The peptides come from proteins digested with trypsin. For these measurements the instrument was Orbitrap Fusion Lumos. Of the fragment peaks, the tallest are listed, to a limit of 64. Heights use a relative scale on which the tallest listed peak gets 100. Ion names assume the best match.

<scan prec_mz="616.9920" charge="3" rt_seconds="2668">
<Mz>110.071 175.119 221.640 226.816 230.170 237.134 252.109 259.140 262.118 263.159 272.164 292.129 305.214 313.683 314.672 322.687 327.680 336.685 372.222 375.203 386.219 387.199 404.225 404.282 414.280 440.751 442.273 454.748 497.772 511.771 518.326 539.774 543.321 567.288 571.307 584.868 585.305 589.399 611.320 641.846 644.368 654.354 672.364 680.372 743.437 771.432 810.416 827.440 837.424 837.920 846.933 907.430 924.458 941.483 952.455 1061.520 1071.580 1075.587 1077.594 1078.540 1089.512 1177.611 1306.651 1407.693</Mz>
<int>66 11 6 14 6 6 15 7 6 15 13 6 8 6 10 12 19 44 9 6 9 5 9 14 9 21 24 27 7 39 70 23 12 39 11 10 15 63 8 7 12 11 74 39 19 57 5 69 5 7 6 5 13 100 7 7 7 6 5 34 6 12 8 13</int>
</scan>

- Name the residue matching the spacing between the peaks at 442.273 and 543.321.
  The difference is 101.048, which corresponds to threonine (T), residue mass 101.048.

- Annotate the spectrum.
  y1 +R: 175.12
y3 +QT: 404.23
y4 +Y: 567.29
y5 +I: 680.37
y6 +F: 827.44
y7 +N: 941.48
y8 +H: 1078.54
y8++: 539.77
y9 +V: 1177.61
y10 +E: 1306.65
y11 +T: 1407.69
b1 +(tmtpro)-H: 442.27
b1++: 221.64
b2 +T: 543.32
b2++: 272.16
b3 +E: 672.36
b3++: 336.69
b4 +V: 771.43
b4++: 386.22
b5++ +H: 454.75
b6++ +N: 511.77
b7++ +F: 585.31
b8++ +I: 641.85
y2-NH3: 259.14
y3-NH3: 387.20
y6-NH3: 810.42
y7-NH3: 924.46
y8-NH3: 1061.52
b2-H2O++: 263.16
b3-H2O: 654.35
b3-H2O++: 327.68
a1: 414.28
a3: 644.37
a4: 743.44
p-NH3+++: 611.32
VH internal: 237.13
HN internal: 252.11
NF internal: 262.12
YQ internal: 292.13
NFI internal: 375.20
immonium H: 110.07
tag ion: 305.21

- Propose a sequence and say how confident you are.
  {"(tmtpro)-HTEVHNFIYQTR": "99%"}